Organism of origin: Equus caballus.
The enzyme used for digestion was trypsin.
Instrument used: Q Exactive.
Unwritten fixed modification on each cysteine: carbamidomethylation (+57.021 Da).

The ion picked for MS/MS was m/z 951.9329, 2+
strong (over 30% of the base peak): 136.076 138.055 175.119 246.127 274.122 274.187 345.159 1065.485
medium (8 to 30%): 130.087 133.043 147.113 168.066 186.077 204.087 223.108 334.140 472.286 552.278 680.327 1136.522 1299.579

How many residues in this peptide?
Residue count: 17.

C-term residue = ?
R, that is, arginine.

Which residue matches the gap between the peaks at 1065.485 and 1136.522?
It works out to 71.037, which fits alanine (A) (residue mass 71.037).

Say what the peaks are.
175.119 (y1 +R), 274.187 (y2 +V), 552.278 (y4 +YD), 1065.485 (y9), 1136.522 (y10 +A), 1299.579 (y11 +Y), 274.122 (b2 +CL), 345.159 (b3 +A), 133.043 (a1), 246.127 (a2), 136.076 (imm Y)

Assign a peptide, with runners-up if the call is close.
  CLASTAYAPEATDYDVR | 99%

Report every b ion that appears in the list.
b2 and b3.

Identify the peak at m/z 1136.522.
Identity of m/z 1136.522: y10 - the last 10 residues (APEATDYDVR), charge 1+.

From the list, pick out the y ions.
y1, y2, y4, y9, y10 and y11.

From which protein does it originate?
protein-lysine 6-oxidase (LOXL1, F6UJX6), residues 413 to 429.